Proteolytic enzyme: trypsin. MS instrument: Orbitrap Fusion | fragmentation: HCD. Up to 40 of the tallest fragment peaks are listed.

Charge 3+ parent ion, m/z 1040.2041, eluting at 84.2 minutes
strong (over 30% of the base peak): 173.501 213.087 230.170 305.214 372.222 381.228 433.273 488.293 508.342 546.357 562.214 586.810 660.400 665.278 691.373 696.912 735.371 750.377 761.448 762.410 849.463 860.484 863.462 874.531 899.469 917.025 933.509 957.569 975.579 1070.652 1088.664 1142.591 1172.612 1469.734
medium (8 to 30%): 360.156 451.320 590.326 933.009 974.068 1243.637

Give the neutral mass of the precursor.
Using (m/z − 1.00728) × 3, the mass is 3117.590 Da.

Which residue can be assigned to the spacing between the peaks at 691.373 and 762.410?
The separation is 71.037, consistent with alanine (A) at residue mass 71.037.

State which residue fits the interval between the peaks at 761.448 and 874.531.
The peaks are 113.083 apart, matching leucine or isoleucine (L/I) with residue mass 113.084.

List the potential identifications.
- (+304.21)-QLNTITLPDFSDPETGSVHATSVAASR (99%)

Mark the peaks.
{"y6": 590.326, "y7": 691.373, "y8": 762.410, "y9": 899.469, "y12": 1142.591, "y13": 1243.637, "y15": 1469.734, "y15(2+)": 735.371, "b1": 433.273, "b2": 546.357, "b3": 660.400, "b4": 761.448, "b5": 874.531, "b6": 975.579, "b7": 1088.664, "b6-H2O": 957.569, "b7-H2O": 1070.652, "internal-PD": 213.087, "internal-PDF": 360.156, "internal-PDFSD": 562.214, "intact tag": 305.214}